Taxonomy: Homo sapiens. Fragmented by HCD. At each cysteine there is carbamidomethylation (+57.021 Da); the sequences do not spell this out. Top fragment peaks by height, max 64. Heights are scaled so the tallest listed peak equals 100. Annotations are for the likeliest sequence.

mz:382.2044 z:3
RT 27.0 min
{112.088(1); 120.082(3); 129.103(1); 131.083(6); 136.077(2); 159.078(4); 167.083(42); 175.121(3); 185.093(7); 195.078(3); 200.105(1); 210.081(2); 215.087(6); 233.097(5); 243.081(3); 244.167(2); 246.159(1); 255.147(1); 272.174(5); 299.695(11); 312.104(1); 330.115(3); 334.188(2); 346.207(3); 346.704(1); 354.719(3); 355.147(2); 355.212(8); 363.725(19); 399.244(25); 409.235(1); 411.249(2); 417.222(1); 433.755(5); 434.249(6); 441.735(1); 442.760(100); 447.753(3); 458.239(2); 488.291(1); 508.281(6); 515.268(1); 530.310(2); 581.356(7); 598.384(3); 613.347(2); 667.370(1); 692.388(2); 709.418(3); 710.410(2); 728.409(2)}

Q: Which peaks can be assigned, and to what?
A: {"y_1": 175.12, "y_2": 272.17, "y_5": 598.38, "y_5²⁺": 299.70, "y_6²⁺": 363.73, "y_7²⁺": 399.24, "y_8²⁺": 442.76, "y_9²⁺": 508.28, "y_2-NH3": 255.15, "y_3-NH3": 411.25, "y_5-NH3": 581.36, "y_6-NH3": 709.42, "y_6-NH3²⁺": 355.21, "y_8-H2O²⁺": 433.76, "y_8-NH3²⁺": 434.25, "b_2-H2O": 243.08, "b_3-H2O": 330.12, "a_2": 233.10, "int SA-CO": 131.08, "int SA": 159.08, "int AQ": 200.11, "immonium R-NH3": 112.09}

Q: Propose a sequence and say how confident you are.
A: EMSAQGLRPR, probability 99%

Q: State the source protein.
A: Coiled-coil domain-containing protein 6 (CCDC6, Q16204), residues 339 to 348.

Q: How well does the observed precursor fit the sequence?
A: The mass error is +8.3 ppm, as the calculated m/z is 382.2012.

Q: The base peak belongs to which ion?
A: That's y_8²⁺ at m/z 442.760, in other words the last 8 residues (SAQGLRPR), charge 2+.